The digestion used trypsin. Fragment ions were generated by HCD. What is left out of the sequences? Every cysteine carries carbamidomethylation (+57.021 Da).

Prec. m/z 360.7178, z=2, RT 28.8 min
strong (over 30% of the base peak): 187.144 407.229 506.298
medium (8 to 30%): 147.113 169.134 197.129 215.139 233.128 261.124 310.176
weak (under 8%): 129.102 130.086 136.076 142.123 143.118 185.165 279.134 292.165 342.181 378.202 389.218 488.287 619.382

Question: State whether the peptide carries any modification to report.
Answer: No, nothing to report.

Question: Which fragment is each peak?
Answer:
- y1, 147.113
- y2, 310.176
- y3, 407.229
- y4, 506.298
- y5, 619.382
- b2, 215.139
- y1-H2O, 129.102
- y1-NH3, 130.086
- y2-H2O, 292.165
- y3-H2O, 389.218
- y4-H2O, 488.287
- b2-H2O, 197.129
- a2, 187.144
- PY-CO internal, 233.128
- PY internal, 261.124
- imm(Y), 136.076

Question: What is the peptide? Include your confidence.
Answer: TIVPYK 99%

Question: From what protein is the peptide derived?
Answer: C-type lectin domain family 18 member A (CLEC18A, A5D8T8), residues 194 to 199; it is shared, with other genes numbering 1.

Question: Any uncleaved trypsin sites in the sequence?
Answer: The peptide contains none.

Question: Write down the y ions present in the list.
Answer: y1, y2, y3, y4 and y5.